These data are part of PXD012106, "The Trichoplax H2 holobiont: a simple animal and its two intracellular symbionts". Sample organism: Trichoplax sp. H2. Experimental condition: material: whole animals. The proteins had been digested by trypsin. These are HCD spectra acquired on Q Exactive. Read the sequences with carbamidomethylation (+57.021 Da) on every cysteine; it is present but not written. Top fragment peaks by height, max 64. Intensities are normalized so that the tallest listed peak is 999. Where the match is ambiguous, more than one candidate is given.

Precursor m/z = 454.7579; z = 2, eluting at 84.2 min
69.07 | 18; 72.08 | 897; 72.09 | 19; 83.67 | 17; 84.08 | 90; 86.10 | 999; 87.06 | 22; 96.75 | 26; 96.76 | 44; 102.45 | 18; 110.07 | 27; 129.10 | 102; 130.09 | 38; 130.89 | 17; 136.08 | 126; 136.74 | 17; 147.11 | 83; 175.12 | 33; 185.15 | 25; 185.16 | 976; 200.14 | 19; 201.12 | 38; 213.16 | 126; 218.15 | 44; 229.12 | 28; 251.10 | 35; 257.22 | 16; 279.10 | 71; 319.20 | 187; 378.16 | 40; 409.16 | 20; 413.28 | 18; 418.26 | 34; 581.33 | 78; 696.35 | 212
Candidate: VIDYVTAK
P(correct): 99%
Molecular formula: C42H69N9O13
Theoretical neutral mass: 907.5015 Da
Cleavages seen: 6 of 7
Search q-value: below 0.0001
Protein match: GTP-binding protein o-rab1 (TRIADDRAFT_49844, B3RKM7)
Measured neutral mass: 907.501 Da
Order not shown by the fragments: V1-I2
Peak identities:
y1: 147.11
y2: 218.15
y3: 319.20
y4: 418.26
y5: 581.33
y6: 696.35
b2: 213.16
y1-H2O: 129.10
y1-NH3: 130.09
y2-H2O: 200.14
y2-NH3: 201.12
a2: 185.16
internal ID: 229.12
internal DY-CO: 251.10
internal DY: 279.10
internal DYV: 378.16
imm(V): 72.08
imm(K-NH3): 84.08
imm(L/I): 86.10
imm(Y): 136.08